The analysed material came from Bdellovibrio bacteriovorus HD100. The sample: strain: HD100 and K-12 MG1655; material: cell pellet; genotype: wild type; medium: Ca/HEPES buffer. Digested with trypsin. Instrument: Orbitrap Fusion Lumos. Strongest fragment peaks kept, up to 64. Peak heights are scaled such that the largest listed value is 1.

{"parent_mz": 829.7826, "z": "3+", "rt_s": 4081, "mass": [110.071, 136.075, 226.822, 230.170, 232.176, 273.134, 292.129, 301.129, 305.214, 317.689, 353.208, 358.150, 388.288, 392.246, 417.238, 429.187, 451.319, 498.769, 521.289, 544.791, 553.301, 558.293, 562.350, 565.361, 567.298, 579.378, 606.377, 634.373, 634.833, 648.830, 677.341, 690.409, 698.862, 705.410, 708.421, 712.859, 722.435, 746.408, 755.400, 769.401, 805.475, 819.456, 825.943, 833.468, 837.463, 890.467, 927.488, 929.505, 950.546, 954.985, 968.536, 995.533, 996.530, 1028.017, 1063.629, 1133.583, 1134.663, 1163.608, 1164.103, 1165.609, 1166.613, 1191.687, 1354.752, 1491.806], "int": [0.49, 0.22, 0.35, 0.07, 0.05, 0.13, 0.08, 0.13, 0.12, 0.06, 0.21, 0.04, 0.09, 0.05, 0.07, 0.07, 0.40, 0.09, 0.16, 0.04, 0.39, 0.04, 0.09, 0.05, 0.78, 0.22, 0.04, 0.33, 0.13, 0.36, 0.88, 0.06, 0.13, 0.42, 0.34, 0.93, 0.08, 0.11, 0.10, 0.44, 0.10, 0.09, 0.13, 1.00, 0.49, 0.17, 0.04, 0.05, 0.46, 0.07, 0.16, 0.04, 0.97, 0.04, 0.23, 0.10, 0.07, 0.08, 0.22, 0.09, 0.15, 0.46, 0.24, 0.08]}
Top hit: (+304.21)-SELAQYHYGALLEEQK(+304.21)
Match confidence: 99%
Competing matches: n/a
Elemental formula: C100[13C]14H177N23[15N]4O34; Calculated mass: 2486.3302 Da; Matched intensity: 82%; Bond coverage: 15 of 15; Taxon: Bdellovibrio bacteriovorus
Peak labels:
* 833.468 = b5
* 996.530 = b6
* 712.859 = b10^2
* 677.341 = b9^2
* 567.298 = b7^2
* 837.463 = y4
* 110.071 = imm H
* 950.546 = y5
* 1191.687 = y8
* 769.401 = b11^2
* 705.410 = b4
* 451.319 = y1
* 648.830 = b8^2
* 708.421 = y3
* 634.373 = b3
* 1354.752 = y9
* 1063.629 = y6
* 579.378 = y2
* 136.075 = imm Y
* 890.467 = b13^2
* 968.536 = a6
* 521.289 = b2
* 301.129 = internal YH
* 825.943 = b12^2
* 273.134 = internal YH-CO
* 305.214 = tag ion
* 746.408 = y10^2
* 1133.583 = b7
* 805.475 = a5
* 562.350 = y2-NH3
* 819.456 = y4-H2O
* 1491.806 = y10
* 292.129 = internal QY
* 954.985 = b14^2
* 429.187 = internal QYH
* 1134.663 = y7
* 690.409 = y3-H2O
* 392.246 = b1
* 606.377 = a3
* 927.488 = y13^2
* 358.150 = internal HYG
* 558.293 = b7-H2O^2